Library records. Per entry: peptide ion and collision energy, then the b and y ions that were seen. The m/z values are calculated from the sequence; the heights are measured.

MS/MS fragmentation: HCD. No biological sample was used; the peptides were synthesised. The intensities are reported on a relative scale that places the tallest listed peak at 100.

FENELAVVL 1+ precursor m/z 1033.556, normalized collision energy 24
277.118 3 b2
391.161 4 b3
514.360 4 y5
520.204 16 b4
633.288 20 b5
704.325 68 b6
803.393 100 b7
902.462 84 b8

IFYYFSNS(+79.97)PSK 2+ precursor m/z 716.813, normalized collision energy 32
147.113 25 y1
234.145 9 y2
261.160 100 b2
331.198 39 y3
424.223 19 b3
498.196 11 y4
612.239 6 y5
699.271 37 y6
846.339 63 y7
1009.403 64 y8
1172.466 65 y9
1319.534 15 y10

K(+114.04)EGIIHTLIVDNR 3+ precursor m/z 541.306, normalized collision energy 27
175.119 4 y1
289.162 100 y2
308.674 2 y5^2+
372.188 19 b2
396.722 47 b6^2+
404.189 10 y3
415.740 3 y7^2+
429.209 2 b3
447.246 45 b7^2+
484.270 21 y8^2+
503.257 47 y4
503.788 33 b8^2+
540.812 16 y9^2+
542.293 9 b4
560.330 25 b9^2+
597.354 4 y10^2+
609.864 5 b10^2+
616.341 85 y5
625.864 81 y11^2+
655.377 30 b5
667.377 33 b11^2+
690.386 25 y12^2+
729.425 55 y6
792.436 12 b6
830.473 54 y7
893.484 3 b7
967.532 8 y8
1006.568 4 b8

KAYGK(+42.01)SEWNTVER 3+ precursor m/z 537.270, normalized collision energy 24
175.119 9 y1
200.139 5 b2
252.642 7 y4^2+
295.668 11 b5^2+
304.162 19 y2
309.664 6 y5^2+
339.184 10 b6^2+
363.203 8 b3
402.704 22 y6^2+
403.230 40 y3
403.706 12 b7^2+
420.224 2 b4
496.745 26 b8^2+
504.278 74 y4
510.741 1 y8^2+
553.767 14 b9^2+
590.330 52 b5
595.794 6 y9^2+
604.291 21 b10^2+
618.321 100 y5
677.362 26 b6
804.400 55 y6
806.404 96 b7
933.442 7 y7
992.484 21 b8
1020.474 11 y8
1106.526 10 b9

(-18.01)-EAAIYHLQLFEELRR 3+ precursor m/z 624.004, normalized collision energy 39
175.119 100 y1
222.656 12 y3^2+
254.114 10 b3
287.177 13 y4^2+
367.198 20 b4
444.304 9 y3
481.775 13 y7^2+
545.804 34 y8^2+
573.347 12 y4
602.346 87 y9^2+
667.320 16 b6
670.875 84 y10^2+
702.389 11 y5
752.407 90 y11^2+
849.458 10 y6
908.462 9 b8
962.542 13 y7
1090.600 11 y8
1203.684 11 y9

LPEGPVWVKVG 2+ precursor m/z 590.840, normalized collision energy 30
175.108 15 y2
211.144 24 b2
303.203 33 y3
340.187 10 b3
392.739 2 y7^2+
397.208 8 b4
402.271 10 y4
421.250 1 y8^2+
485.771 1 y9^2+
494.261 2 b5
503.790 2 b9^2+
534.298 100 y10^2+
553.324 13 b10^2+
588.350 12 y5
593.329 11 b6
687.419 1 y6
779.409 16 b7
784.472 7 y7
841.493 18 y8
878.477 33 b8
970.536 17 y9
1006.572 7 b9
1067.588 10 y10

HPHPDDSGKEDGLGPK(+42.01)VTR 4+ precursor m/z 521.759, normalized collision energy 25
175.119 2 y1
235.119 28 b2
276.167 12 y2
292.632 8 b5^2+
321.700 100 y5^2+
350.211 100 y6^2+
367.497 2 b10^3+
372.178 15 b3
375.235 26 y3
393.662 2 b7^2+
405.839 9 b11^3+
406.753 2 y7^2+
424.846 4 b12^3+
435.264 1 y8^2+
462.541 14 b13^3+
481.548 21 b14^3+
486.220 2 b9^2+
545.341 18 y4
550.741 2 b10^2+
570.601 8 b16^3+
571.620 48 y16^3+
608.255 4 b11^2+
617.306 10 y17^3+
636.766 11 b12^2+
642.393 48 y5
649.657 24 y18^3+
649.857 3 y12^2+
693.308 44 b13^2+
699.284 3 b6
699.415 37 y6
721.818 52 b14^2+
750.886 9 y14^2+
770.345 4 b15^2+
808.400 4 y15^2+
855.398 2 b16^2+
856.926 9 y16^2+
869.520 5 y8

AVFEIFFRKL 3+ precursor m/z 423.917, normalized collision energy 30
132.102 1 y1
171.113 27 b2
260.197 5 y2
355.721 13 y5^2+
412.263 22 y6^2+
416.298 8 y3
476.784 11 y7^2+
550.319 43 y8^2+
563.366 38 y4
710.435 100 y5
823.519 79 y6
952.561 22 y7

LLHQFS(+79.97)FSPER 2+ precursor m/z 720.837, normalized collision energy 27
175.119 17 y1
304.162 4 y2
364.234 53 b3
401.214 35 y3
488.246 33 y4
492.293 26 b4
607.753 100 y9^2+
639.361 11 b5
664.295 18 y10^2+
802.313 14 y6
949.382 34 y7
1214.499 8 y9

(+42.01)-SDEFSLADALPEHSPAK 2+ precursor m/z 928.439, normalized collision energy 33
147.113 5 y1
218.150 3 y2
245.077 67 b2
315.203 22 y3
374.119 100 b3
402.235 20 y4
521.188 36 b4
539.294 16 y5
568.291 2 y11^2+
608.220 22 b5
624.833 1 y12^2+
668.336 4 y6
721.304 4 b6
741.883 1 y14^2+
765.389 75 y7
792.341 6 b7
878.473 13 y8
949.510 15 y9
978.405 2 b9
1064.537 22 y10
1135.574 28 y11
1248.658 7 y12
1335.690 11 y13
1482.759 2 y14

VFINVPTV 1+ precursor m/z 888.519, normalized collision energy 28
247.144 36 b2
316.187 72 y3
360.228 19 b3
415.255 12 y4
474.271 100 b4
573.340 70 b5
642.382 2 y6
670.392 2 b6
771.440 2 b7

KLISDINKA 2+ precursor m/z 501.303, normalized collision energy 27
218.150 23 y2
242.186 23 b2
332.193 17 y3
355.270 32 b3
442.302 5 b4
445.277 18 y4
456.779 5 b8^2+
557.329 26 b5
560.304 9 y5
647.336 52 y6
670.413 30 b6
760.420 100 y7
784.456 38 b7
873.504 62 y8
912.551 2 b8

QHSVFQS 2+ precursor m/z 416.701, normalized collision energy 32
106.050 100 y1
234.108 9 y2
266.125 61 b2
353.157 56 b3
452.225 81 b4
599.294 43 b5

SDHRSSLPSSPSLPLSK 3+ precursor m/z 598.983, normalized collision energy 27
147.113 7 y1
203.066 1 b2
234.145 10 y2
292.133 2 b5^2+
335.649 16 b6^2+
340.125 1 b3
371.229 62 y7^2+
392.191 44 b7^2+
414.745 12 y8^2+
440.717 25 b8^2+
444.282 35 y4
484.233 23 b9^2+
496.226 4 b4
506.787 84 y10^2+
527.749 26 b10^2+
557.366 5 y5
563.329 2 y11^2+
576.276 3 b11^2+
619.792 4 b12^2+
644.398 16 y6
670.290 12 b6
676.334 3 b13^2+
724.860 2 b14^2+
728.412 6 y14^2+
741.451 83 y7
781.402 2 b15^2+
783.374 100 b7
796.941 4 y15^2+
828.483 27 y8
915.515 27 y9
967.459 7 b9
1012.567 31 y10
1054.491 13 b10